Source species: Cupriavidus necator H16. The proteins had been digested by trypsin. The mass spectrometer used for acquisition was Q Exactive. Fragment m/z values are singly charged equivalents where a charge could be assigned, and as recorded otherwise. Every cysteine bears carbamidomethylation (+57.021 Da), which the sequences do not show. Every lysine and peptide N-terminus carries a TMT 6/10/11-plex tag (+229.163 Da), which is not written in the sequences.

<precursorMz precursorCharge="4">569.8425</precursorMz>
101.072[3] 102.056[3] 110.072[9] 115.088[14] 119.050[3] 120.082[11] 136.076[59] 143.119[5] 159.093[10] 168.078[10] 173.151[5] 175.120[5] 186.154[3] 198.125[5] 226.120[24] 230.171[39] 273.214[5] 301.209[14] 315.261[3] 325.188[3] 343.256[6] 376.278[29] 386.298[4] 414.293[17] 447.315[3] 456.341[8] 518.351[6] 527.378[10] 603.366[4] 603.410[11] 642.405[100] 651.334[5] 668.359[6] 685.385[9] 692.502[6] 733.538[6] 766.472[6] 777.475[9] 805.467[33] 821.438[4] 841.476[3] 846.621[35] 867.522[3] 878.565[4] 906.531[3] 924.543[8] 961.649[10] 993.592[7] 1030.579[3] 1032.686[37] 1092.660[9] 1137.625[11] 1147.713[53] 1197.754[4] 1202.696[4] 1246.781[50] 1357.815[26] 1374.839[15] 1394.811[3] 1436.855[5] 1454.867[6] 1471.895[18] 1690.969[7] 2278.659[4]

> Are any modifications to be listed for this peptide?
None to report.

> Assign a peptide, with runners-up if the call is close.
AILDYPQVDADLKK (99%)

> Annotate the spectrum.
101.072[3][imm Q] 102.056[3][n/a] 110.072[9][n/a] 115.088[14][n/a] 119.050[3][n/a] 120.082[11][n/a] 136.076[59][imm Y] 143.119[5][n/a] 159.093[10][n/a] 168.078[10][n/a] 173.151[5][n/a] 175.120[5][n/a] 186.154[3][n/a] 198.125[5][int(PQ-CO)] 226.120[24][int(PQ)] 230.171[39][cleaved tag] 273.214[5][a1] 301.209[14][b1] 315.261[3][n/a] 325.188[3][int(PQV)] 343.256[6][n/a] 376.278[29][y1] 386.298[4][a2] 414.293[17][b2] 447.315[3][n/a] 456.341[8][n/a] 518.351[6][n/a] 527.378[10][b3] 603.366[4][n/a] 603.410[11][n/a] 642.405[100][b4] 651.334[5][n/a] 668.359[6][n/a] 685.385[9][n/a] 692.502[6][n/a] 733.538[6][y2] 766.472[6][n/a] 777.475[9][a5] 805.467[33][b5] 821.438[4][n/a] 841.476[3][n/a] 846.621[35][y3] 867.522[3][n/a] 878.565[4][n/a] 906.531[3][n/a] 924.543[8][n/a] 961.649[10][y4] 993.592[7][n/a] 1030.579[3][b7] 1032.686[37][y5] 1092.660[9][n/a] 1137.625[11][n/a] 1147.713[53][y6] 1197.754[4][n/a] 1202.696[4][n/a] 1246.781[50][y7] 1357.815[26][y8-NH3] 1374.839[15][y8] 1394.811[3][n/a] 1436.855[5][n/a] 1454.867[6][y9-NH3] 1471.895[18][y9] 1690.969[7][n/a] 2278.659[4][n/a]

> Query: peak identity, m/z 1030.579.
m/z 1030.579 is b7: the first 7 residues (AILDYPQ), charge 1+.

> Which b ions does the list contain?
b1, b2, b3, b4, b5 and b7.

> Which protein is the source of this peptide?
Phosphoenolpyruvate synthase (ppsA, Q0KA33), residues 529 to 542.

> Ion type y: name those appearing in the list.
y1, y2, y3, y4, y5, y6, y7, y8 and y9.